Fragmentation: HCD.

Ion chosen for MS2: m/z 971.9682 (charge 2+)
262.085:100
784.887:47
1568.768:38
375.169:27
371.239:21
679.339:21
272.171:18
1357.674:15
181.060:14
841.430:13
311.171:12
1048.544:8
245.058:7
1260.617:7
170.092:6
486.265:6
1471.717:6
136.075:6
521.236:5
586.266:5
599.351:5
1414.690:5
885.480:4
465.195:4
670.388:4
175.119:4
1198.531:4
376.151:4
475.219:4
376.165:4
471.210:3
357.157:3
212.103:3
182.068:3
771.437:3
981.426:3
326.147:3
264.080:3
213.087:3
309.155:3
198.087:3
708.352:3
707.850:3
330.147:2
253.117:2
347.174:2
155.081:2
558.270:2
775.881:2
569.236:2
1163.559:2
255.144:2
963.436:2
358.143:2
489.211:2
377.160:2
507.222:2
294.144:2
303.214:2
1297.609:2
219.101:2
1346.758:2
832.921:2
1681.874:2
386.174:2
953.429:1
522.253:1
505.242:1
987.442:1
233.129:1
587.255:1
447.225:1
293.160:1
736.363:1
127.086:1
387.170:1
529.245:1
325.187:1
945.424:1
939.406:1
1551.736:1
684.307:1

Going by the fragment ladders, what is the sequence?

The precursor has m/z 971.9682 and charge 2+, which gives a neutral mass of 1941.922 Da.

y series, read from the C-terminus, beginning at water plus a proton (19.018):
y1 175.119: +156.101 = R
y2 272.171: +97.052 = P
y3 371.239: +99.068 = V
y4 486.265: +115.026 = D
y5 599.351: +113.086 = L/I
y6 670.388: +71.037 = A
y7 771.437: +101.049 = T
y8 885.480: +114.043 = N
y9 1048.544: +163.064 = Y
y10 1163.559: +115.015 = D
y11 1260.617: +97.058 = P
y12 1357.674: +97.057 = P
y13 1414.690: +57.016 = G
y14 1471.717: +57.027 = G
y15 1568.768: +97.051 = P
From the final y ion to the whole peptide (MH+): 374.16 = an open gap

With a proton (1.007) as the starting point, the b ladder from the N-terminus reads:
b2 262.085: +261.078 = a mass that would fit C(+57.02) + T, or M(+15.99) + N
b3 375.169: +113.084 = L/I
b5 529.245: +154.076 = a mass that would fit G + P
b6 586.266: +57.021 = G

Putting the steps together: <gap 261.078>LPGGPPDYNTALDVPR. This is not a full sequence. L is written for L/I.

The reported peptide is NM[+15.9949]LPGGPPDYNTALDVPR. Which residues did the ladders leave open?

NM[+15.9949] accounts for the 261.078 gap (calc. 261.078).
The peptide's calculated mass is 1941.925 Da.

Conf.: almost certain, 99%
Annotated peaks:
int. PG-CO 127.086
Y immonium 136.075
int. PG 155.081
y1 175.119
b2-CH4SO 198.087
int. PGG 212.103
int. PD 213.087
b2-NH3 245.058
y2-NH3 255.144
b2 262.085
y2 272.171
int. PGGP 309.155
b3-CH4SO 311.171
int. LPGG 325.187
a3 347.174
b3-H2O 357.157
b3-NH3 358.143
y3 371.239
b3 375.169
int. PDY 376.151
y4 486.265
int. PGGPPD 521.236
b5 529.245
a6 558.270
b6-NH3 569.236
b6 586.266
y5 599.351
y6 670.388
y12++ 679.339
y13++ 707.850
y13++ 13C 708.352
y14++ 736.363
y7 771.437
y15-H2O++ 775.881
y15++ 784.887
y16-NH3++ 832.921
y16++ 841.430
y8 885.480
y9 1048.544
y10 1163.559
y11 1260.617
y12 1357.674
y13 1414.690
y14 1471.717
y15-NH3 1551.736
y15 1568.768